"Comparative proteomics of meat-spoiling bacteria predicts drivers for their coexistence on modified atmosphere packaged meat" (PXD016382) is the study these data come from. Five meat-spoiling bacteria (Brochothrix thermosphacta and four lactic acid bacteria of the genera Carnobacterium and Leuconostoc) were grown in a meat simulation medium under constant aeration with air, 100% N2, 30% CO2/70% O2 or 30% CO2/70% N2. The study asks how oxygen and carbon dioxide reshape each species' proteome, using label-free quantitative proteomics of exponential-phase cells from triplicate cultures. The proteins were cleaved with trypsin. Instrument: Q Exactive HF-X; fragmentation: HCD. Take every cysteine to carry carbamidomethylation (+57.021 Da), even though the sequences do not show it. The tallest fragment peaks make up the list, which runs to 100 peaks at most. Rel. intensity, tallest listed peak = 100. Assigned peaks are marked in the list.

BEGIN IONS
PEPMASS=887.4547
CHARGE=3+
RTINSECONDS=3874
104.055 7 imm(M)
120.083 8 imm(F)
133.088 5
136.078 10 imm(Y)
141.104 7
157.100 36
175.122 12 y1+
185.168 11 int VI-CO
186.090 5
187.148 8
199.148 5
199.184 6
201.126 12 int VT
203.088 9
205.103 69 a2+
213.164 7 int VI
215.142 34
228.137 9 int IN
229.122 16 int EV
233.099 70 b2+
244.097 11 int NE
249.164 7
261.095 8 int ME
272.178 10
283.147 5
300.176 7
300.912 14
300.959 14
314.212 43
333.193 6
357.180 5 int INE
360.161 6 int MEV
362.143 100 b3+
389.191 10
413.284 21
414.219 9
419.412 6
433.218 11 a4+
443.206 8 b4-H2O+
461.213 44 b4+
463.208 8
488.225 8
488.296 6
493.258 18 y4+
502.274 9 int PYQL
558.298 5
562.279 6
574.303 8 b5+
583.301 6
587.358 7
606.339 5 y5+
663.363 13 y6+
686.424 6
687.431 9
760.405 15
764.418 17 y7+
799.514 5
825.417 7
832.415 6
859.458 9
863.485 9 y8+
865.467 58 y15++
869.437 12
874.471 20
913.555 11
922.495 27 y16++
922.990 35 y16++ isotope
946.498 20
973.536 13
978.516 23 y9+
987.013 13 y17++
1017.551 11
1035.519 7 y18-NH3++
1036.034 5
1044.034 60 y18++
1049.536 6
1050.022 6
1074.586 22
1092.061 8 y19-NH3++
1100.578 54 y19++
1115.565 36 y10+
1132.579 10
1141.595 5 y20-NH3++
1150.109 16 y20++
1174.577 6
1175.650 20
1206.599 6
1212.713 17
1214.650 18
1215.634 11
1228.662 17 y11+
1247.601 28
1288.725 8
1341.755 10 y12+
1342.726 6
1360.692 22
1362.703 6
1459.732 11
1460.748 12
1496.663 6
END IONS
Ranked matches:
1) TMEVINENPYQLIHDVTGIGFNR	0.99
Mods: none
Monoisotopic mass: 2659.3064 Da
Mass error: +13.5 ppm
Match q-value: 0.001
Neutral mass: 2659.342 Da
Stretches of unproven order: T1-M2, P9-Q11, G20-N22